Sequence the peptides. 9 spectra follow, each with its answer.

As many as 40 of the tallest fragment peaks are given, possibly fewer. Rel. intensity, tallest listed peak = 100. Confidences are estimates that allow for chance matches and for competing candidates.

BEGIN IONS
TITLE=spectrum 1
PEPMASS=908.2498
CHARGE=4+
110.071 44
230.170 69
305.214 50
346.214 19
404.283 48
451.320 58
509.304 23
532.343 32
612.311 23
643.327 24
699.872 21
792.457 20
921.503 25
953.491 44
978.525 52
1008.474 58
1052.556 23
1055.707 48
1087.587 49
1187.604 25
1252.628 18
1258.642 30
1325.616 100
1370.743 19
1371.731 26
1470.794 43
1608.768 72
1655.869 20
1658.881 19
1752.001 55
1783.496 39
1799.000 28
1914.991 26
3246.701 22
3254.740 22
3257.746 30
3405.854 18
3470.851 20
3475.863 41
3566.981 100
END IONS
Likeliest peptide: (tmtpro)-VQYEEVAEK(tmtpro)DDLM(ox)GVEDTAK(tmtpro)K(tmtpro) (prob. 90%)
Molecular formula: C134[13C]28H265N29[15N]8O52S | Precursor error: +1.3 ppm | Residues whose order the peaks leave open: Y3-E5, A7-E8, K9-D11, L12-D17, T18-K20
Identified fragments: y1 at 451.320, intact tag at 305.214, y4 at 1055.707, b1 at 404.283, b5 at 953.491, b2 at 532.343, b11 at 1914.991, b6 at 1052.556, b8 at 1252.628

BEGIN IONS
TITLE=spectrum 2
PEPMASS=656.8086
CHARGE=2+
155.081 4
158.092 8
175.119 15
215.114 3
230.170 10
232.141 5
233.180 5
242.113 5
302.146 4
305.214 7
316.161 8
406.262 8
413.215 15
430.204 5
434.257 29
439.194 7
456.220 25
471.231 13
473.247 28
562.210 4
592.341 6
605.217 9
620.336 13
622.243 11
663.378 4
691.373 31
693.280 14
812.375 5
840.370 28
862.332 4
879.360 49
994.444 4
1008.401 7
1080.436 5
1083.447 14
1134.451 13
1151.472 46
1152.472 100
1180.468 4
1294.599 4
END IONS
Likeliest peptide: [+304.2071]-EWAC[+45.9877]PGSGR (prob. 90%)
Identified fragments: y8 at 879.360, b3 at 691.373, b1 at 434.257, y5 at 473.247, b4 at 840.370, y5-17 at 456.220, y1 at 175.119, y7 at 693.280, b2 at 620.336, y6 at 622.243, y6-17 at 605.217, a1 at 406.262, y1-17 at 158.092, intact tag at 305.214, a2 at 592.341, internal-PGS at 242.113, a4 at 812.375, y2 at 232.141, y3-17 at 302.146, a3 at 663.378, internal-PG at 155.081, b6 at 994.444, y8-17 at 862.332, y2-17 at 215.114

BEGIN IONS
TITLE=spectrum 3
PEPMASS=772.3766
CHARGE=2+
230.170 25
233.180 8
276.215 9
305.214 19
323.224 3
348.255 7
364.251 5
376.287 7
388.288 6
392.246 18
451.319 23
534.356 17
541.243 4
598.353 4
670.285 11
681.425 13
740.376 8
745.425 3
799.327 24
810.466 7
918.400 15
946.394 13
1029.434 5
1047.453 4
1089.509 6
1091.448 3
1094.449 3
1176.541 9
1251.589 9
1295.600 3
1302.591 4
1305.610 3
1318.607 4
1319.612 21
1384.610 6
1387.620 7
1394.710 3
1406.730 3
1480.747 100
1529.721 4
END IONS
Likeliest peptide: [+304.2071]-SC[+45.9877]EEFM[+15.9949]K[+304.2071] (prob. 90%)
Identified fragments: b4 at 799.327, y1 at 451.319, intact tag at 305.214, b1 at 392.246, y2-64 at 534.356, a5 at 918.400, b5 at 946.394, y3-64 at 681.425, b3 at 670.285, p-64(2+) at 740.376, y4-64 at 810.466, b6-64 at 1029.434, a1 at 364.251, b2 at 541.243, y2 at 598.353, y3 at 745.425

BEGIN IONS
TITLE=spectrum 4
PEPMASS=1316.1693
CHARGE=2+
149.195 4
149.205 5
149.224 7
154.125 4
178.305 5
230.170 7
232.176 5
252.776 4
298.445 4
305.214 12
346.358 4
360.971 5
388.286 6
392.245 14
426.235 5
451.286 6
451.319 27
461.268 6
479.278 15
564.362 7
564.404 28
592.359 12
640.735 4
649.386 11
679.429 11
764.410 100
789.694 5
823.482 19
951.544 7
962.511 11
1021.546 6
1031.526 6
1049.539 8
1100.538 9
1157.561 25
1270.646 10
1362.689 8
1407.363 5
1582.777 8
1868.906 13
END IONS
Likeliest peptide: [+304.2071]-SSLGDPTSPSQLGC[+45.9877]GAGSDLK[+304.2071] (prob. 90%)
Identified fragments: b5 at 764.410, y2 at 564.404, y1 at 451.319, y9 at 1157.561, y5 at 823.482, b2 at 479.278, b1 at 392.245, b3 at 592.359, intact tag at 305.214, b7 at 962.511, b4 at 649.386, y3 at 679.429, y10 at 1270.646, y8 at 1100.538, b8 at 1049.539, y13 at 1582.777, y7 at 951.544, a3 at 564.362, a2 at 451.286, b2-18 at 461.268, a8 at 1021.546, b8-18 at 1031.526, internal-PSQL at 426.235

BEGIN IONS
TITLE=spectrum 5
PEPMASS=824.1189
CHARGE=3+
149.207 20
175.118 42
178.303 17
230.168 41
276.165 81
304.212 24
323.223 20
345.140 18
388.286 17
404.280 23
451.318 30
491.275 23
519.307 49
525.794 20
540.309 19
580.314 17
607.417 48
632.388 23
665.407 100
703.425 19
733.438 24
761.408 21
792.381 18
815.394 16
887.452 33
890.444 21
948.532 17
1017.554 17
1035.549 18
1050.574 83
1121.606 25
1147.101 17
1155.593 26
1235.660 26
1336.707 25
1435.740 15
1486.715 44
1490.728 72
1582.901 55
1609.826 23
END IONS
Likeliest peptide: (tmtpro)-VDLTQSSVTNAPSGSDK(tmtpro)R (prob. 99%)
Molecular formula: C91[13C]14H178N26[15N]4O37 | Precursor error: +1.2 ppm | Residues whose order the peaks leave open: T9-N10, P12-D16
Identified fragments: y7 at 1050.574, b2 at 519.307, y2 at 607.417, y1 at 175.118, p(2+) at 1235.660, y10 at 1336.707, y8 at 1121.606, y2(2+) at 304.212, b4 at 733.438, y13 at 1609.826, b3 at 632.388, b1 at 404.280, y7(2+) at 525.794, b7 at 1035.549, b7-18 at 1017.554, b6 at 948.532

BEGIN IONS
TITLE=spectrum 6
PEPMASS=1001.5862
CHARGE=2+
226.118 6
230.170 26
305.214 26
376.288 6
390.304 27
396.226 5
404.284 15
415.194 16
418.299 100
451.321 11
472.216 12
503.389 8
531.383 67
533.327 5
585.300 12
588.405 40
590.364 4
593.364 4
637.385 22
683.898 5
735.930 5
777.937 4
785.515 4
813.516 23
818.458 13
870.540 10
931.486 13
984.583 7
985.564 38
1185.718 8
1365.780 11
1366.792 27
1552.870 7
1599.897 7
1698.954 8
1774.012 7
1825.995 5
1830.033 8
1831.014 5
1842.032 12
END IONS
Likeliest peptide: (tmtpro)-VEGLDK(tmtpro)DGEK(tmtpro) (prob. 90%)
Molecular formula: C69[13C]21H151N15[15N]6O28 | Precursor error: +0.7 ppm | Residues whose order the peaks leave open: G3-D5, K6-D7, G8-E9
Identified fragments: intact tag at 305.214, y3 at 637.385, b1 at 404.284, b5 at 818.458, b7 at 1365.780, y1 at 451.321, a1 at 376.288, b2 at 533.327

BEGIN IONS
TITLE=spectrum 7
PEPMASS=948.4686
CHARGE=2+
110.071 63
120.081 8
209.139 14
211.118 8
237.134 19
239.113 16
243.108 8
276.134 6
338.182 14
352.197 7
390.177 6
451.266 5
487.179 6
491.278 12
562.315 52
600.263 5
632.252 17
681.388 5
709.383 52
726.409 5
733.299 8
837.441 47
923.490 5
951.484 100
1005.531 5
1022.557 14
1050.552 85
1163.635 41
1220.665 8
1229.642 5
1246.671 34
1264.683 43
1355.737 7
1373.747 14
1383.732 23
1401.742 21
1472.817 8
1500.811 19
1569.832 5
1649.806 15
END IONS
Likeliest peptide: [+304.2071]-DAAFQNVLTHVC[+45.9877]LD (prob. 90%)
Identified fragments: b6 at 951.484, b7 at 1050.552, imm(H) at 110.071, b4 at 709.383, b3 at 562.315, b5 at 837.441, b9 at 1264.683, b8 at 1163.635, b9-18 at 1246.671, b10-18 at 1383.732, b10 at 1401.742, b11 at 1500.811, internal-HV at 237.134, y5 at 632.252, internal-TH at 239.113, b12 at 1649.806, a7 at 1022.557, internal-HV-28 at 209.139, a10 at 1373.747, internal-THV at 338.182, b2 at 491.278, internal-TH-28 at 211.118, a11 at 1472.817, y6 at 733.299, imm(F) at 120.081, internal-QN at 243.108, internal-LTH at 352.197, internal-FQN at 390.177, internal-FQ at 276.134, internal-THVC[+45.9877] at 487.179, internal-VLTH at 451.266, a4 at 681.388, a6 at 923.490

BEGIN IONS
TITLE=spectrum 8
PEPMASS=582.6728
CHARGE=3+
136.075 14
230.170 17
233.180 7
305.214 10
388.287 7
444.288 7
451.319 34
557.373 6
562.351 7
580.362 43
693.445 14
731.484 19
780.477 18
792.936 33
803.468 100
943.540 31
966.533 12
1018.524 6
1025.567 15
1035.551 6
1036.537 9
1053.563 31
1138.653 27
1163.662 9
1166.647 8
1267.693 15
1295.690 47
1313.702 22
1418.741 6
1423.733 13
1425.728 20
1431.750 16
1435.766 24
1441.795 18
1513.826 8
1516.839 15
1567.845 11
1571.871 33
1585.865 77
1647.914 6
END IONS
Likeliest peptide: (tmtpro)-RLNDYSIEK(tmtpro) (prob. 99%)
Molecular formula: C65[13C]14H130N16[15N]4O23 | Precursor error: -0.2 ppm | Residues whose order the peaks leave open: R1-D4
Identified fragments: b4 at 803.468, b8 at 1295.690, y2 at 580.362, y1 at 451.319, b6 at 1053.563, y5 at 943.540, a7 at 1138.653, y4 at 780.477, a6 at 1025.567, y8-18 at 1267.693, y3 at 693.445, imm(Y) at 136.075, b5 at 966.533, intact tag at 305.214, b6-17 at 1036.537, b7 at 1166.647, y2-18 at 562.351, b6-18 at 1035.551, b2-17 at 557.373

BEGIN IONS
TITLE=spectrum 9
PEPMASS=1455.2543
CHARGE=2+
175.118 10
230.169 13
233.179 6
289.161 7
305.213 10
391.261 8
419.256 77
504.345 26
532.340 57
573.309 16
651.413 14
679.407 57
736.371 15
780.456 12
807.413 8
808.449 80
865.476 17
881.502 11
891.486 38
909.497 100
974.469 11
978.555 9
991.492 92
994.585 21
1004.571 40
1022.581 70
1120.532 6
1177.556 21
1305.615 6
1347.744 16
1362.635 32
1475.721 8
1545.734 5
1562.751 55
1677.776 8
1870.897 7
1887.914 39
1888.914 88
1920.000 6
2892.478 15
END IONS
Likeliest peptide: (tmtpro)-NLFETLPLDSIGQGEPSAYGNINR (prob. 99%)
Molecular formula: C122[13C]7H202N32[15N]2O42 | Precursor error: +1.7 ppm | Residues whose order the peaks leave open: P7-L8, P16-S17, G20-I22
Identified fragments: b5 at 909.497, y9 at 991.492, b4 at 808.449, b1 at 419.256, b6 at 1022.581, b2 at 532.340, b3 at 679.407, y15 at 1562.751, b6-18 at 1004.571, y18 at 1887.914, b5-18 at 891.486, y13 at 1362.635, a2 at 504.345, y11 at 1177.556, a6 at 994.585, b9 at 1347.744, y5 at 573.309, y6 at 736.371, a3 at 651.413, a4 at 780.456, y9-17 at 974.469, a5 at 881.502, intact tag at 305.213, y1 at 175.118, y14 at 1475.721, a1 at 391.261, y16 at 1677.776, y7 at 807.413, y2 at 289.161, y18-17 at 1870.897, y12 at 1305.615, y10 at 1120.532, y15-17 at 1545.734

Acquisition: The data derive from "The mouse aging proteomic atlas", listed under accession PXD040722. The origin of the sample is Mus musculus. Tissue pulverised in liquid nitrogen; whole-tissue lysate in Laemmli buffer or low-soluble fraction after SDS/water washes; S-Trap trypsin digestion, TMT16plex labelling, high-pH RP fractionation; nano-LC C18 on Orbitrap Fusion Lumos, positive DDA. Digestion enzyme: trypsin. Data were collected on Orbitrap Fusion Lumos.